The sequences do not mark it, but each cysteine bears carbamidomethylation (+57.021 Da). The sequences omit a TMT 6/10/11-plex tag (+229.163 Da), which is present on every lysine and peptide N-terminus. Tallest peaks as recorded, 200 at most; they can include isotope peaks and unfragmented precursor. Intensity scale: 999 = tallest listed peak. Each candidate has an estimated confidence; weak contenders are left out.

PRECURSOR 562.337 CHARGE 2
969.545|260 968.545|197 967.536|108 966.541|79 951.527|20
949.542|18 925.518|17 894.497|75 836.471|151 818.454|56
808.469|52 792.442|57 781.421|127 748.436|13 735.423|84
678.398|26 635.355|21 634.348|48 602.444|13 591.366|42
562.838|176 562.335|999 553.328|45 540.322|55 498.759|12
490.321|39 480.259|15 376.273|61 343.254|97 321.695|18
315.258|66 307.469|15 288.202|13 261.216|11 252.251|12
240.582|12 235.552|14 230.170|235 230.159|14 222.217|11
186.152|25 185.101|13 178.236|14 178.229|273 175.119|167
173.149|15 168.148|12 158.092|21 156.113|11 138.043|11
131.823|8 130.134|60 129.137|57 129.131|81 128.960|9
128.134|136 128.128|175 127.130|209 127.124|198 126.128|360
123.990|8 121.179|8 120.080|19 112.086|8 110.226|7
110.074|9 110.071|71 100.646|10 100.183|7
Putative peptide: LFTSGTIR
ID confidence: almost certain, 99%
Close rivals: none
Chemical formula: C48[13C]4H87N12[15N]O14; Calculated mass: 1122.6600 Da; Backbone bonds with an ion: 7 of 7; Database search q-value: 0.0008; Organism: Rattus norvegicus; Measured neutral mass: 1122.659 Da
Interpreted peaks:
112.086 → R-NH3 immonium
120.080 → F immonium
126.128 → tag reporter
127.124 → tag reporter
127.130 → tag reporter
128.128 → tag reporter
128.134 → tag reporter
129.131 → tag reporter
129.137 → tag reporter
130.134 → tag reporter
158.092 → y1-NH3
175.119 → y1
230.170 → tag ion
288.202 → y2
315.258 → a1
343.254 → b1
490.321 → b2
553.328 → p-H2O^2+
562.335 → p^2+
562.838 → p^2+ isotope
591.366 → b3
634.348 → y6
635.355 → y6 isotope
678.398 → b4
735.423 → b5
781.421 → y7
808.469 → a6
818.454 → b6-H2O
836.471 → b6
949.542 → b7

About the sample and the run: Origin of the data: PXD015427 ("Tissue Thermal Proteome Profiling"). Material from Rattus norvegicus was analysed. Heated tissue or blood lysates processed with modified SP3, trypsin digestion, TMT10 labelling; shotgun LC-MS/MS on Q Exactive and Orbitrap Fusion Lumos. The digestion used trypsin. Fragmentation method: HCD.